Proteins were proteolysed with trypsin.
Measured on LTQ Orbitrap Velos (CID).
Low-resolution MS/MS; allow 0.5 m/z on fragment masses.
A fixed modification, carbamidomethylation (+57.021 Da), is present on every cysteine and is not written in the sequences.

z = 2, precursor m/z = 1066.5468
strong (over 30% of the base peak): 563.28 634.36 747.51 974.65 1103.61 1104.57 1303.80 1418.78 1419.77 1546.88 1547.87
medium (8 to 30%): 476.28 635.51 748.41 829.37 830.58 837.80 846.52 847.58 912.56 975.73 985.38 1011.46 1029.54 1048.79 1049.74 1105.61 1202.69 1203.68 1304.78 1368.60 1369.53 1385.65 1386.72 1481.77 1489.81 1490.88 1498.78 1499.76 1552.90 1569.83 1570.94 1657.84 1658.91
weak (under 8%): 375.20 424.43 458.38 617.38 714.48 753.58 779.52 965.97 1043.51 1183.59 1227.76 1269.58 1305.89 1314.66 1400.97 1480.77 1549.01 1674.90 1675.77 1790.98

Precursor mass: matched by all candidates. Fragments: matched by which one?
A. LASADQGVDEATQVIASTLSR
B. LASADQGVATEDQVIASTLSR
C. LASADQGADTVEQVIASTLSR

Choose C, LASADQGADTVEQVIASTLSR. The counts of b and y ions that match are 15 for A, 16 for B and 22 for C.

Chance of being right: 99%
Marked peaks: 375.20 (y3), 476.28 (y4), 563.28 (y5), 617.38 (y6-NH3), 634.36 (y6), 635.51 (y6 13C), 714.48 (b8), 747.51 (y7), 748.41 (y7 13C), 829.37 (b9), 846.52 (y8), 847.58 (y8 13C), 974.65 (y9 or y19^2+), 1011.46 (b11-H2O), 1029.54 (b11), 1103.61 (y10), 1104.57 (y10 13C), 1202.69 (y11), 1203.68 (y11 13C), 1269.58 (b13-NH3), 1303.80 (y12), 1304.78 (y12 13C), 1368.60 (b14-NH3), 1369.53 (b14-NH3 13C), 1385.65 (b14), 1386.72 (b14 13C), 1418.78 (y13), 1419.77 (y13 13C), 1480.77 (b15-H2O), 1481.77 (b15-NH3), 1489.81 (y14), 1490.88 (y14 13C), 1498.78 (b15), 1499.76 (b15 13C), 1546.88 (y15), 1547.87 (y15 13C), 1569.83 (b16), 1570.94 (b16 13C), 1657.84 (y16-NH3), 1658.91 (y16-NH3 13C), 1674.90 (y16), 1675.77 (y16 13C)